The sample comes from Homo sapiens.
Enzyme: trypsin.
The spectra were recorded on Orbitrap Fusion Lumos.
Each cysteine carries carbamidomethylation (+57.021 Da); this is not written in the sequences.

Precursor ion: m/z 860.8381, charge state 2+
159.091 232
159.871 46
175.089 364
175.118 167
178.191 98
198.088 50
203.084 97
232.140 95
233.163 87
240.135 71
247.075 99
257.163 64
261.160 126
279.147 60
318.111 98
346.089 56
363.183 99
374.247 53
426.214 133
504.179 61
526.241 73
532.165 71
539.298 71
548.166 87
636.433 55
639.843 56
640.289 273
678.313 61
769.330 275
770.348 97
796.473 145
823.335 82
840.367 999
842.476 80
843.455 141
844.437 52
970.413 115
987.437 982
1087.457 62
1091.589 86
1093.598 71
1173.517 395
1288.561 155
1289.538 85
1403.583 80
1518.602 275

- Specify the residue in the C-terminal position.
  Arginine, written R.

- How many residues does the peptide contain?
  14 residues long.

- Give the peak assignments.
  840.367: y7
987.437: y8
1173.517: y9
175.089: a2
1518.602: y12
769.330: y6
640.289: y5
159.091: immonium W
175.118: y1
1288.561: y10
970.413: y8-NH3
247.075: internal MD
363.183: y3
318.111: b3
203.084: b2
232.140: y2
548.166: b5
823.335: y7-NH3
1403.583: y11
526.241: y4
532.165: internal DS[Formyl]DW
346.089: internal DS[Formyl]D

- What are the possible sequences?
  AMDS[Formyl]DWFAENYMGR
Assignment confidence: high, 90%
Next best: -